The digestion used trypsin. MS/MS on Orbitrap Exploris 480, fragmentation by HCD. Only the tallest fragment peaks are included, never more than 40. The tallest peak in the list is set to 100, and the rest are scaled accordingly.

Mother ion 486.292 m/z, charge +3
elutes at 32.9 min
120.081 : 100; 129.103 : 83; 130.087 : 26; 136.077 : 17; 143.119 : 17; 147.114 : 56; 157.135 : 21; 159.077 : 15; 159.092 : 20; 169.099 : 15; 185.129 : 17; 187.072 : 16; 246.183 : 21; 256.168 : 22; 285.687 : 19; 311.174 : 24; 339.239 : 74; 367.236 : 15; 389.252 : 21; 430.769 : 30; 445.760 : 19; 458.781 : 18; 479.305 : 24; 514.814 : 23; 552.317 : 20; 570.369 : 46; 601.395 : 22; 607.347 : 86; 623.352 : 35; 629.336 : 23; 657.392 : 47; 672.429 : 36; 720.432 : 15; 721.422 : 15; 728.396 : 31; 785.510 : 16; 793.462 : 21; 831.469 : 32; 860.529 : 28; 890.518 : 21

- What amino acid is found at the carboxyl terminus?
  R, that is, arginine.

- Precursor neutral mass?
  M = (m/z − 1.00728) × 3 = 1455.854 Da.

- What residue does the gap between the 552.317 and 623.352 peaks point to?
  The gap amounts to 71.035; the matching residue is alanine (A) at residue mass 71.037.

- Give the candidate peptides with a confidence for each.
  VGVLPTPGIAYLTR (prob. 0.99)

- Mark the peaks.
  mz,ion
129.103,a_2
623.352,y_5
256.168,b_3
389.252,y_3
890.518,y_8
793.462,y_7
552.317,y_4
445.760,y_8^2
136.077,immonium Y
721.422,b_8
367.236,int. GVLP

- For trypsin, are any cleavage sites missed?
  The peptide contains none.

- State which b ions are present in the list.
  b3 and b8.

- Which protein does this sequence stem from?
  Phosphoglucosamine mutase (glmM, A0A8S0WEQ4), residues 74 to 87.

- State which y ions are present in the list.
  y3, y4, y5, y7 and y8.